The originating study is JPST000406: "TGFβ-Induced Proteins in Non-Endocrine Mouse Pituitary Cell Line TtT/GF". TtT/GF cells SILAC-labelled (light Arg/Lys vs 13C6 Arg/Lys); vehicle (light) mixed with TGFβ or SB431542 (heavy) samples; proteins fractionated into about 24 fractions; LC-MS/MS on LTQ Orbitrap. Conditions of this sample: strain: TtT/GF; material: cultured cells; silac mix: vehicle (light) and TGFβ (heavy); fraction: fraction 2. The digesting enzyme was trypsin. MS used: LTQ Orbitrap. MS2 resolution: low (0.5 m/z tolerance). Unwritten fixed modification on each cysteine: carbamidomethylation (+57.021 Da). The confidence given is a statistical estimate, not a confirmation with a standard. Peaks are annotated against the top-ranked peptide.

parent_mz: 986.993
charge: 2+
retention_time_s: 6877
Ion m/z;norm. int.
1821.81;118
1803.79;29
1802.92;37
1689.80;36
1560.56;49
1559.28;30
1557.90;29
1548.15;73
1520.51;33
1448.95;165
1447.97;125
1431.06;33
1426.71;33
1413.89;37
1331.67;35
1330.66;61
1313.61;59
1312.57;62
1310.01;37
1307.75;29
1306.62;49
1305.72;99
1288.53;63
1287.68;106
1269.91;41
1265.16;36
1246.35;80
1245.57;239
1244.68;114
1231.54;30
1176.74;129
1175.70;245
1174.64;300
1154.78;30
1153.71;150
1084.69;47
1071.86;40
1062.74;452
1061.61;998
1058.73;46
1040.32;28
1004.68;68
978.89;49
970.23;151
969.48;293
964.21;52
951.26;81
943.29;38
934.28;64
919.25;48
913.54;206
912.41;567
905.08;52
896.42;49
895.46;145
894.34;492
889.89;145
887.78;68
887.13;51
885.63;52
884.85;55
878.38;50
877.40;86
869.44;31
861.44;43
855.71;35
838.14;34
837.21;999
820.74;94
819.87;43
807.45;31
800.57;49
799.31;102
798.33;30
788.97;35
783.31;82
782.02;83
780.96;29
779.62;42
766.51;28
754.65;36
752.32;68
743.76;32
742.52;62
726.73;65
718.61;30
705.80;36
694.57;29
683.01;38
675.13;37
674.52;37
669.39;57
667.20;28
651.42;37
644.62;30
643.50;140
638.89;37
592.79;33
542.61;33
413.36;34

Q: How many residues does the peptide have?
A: The peptide is 17 residues long.

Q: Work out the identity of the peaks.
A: y3 +FLK[Label:13C(6)] at 413.36; y5 +TE at 643.50; y6 +V at 742.52; y8 +DF at 1004.68; y9 +G at 1061.61; y10 +L at 1174.64; y11 +L at 1287.68; y12 +C at 1447.97; y14^2 +PQ at 837.21; b7 at 799.31; b8 +L at 912.41; b9 +G at 969.48; b10 +D at 1084.69; b11 +F at 1231.54; b12 +V at 1330.66; y13-H2O at 1557.90; b6-NH3 at 669.39; b12-H2O at 1312.57; b15-H2O at 1689.80; b16-H2O at 1802.92; y15^2 or b8-H2O at 894.34; y16^2 or b9-H2O at 951.26; b8 M+1 at 913.54; y9 M+1 at 1062.74; y10 M+1 at 1175.70; y11 M+1 at 1288.53; b12 M+1 at 1331.67

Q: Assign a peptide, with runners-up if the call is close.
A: ADNPQCLLGDFVTEFLK[Label:13C(6)]
Est. probability: 0.99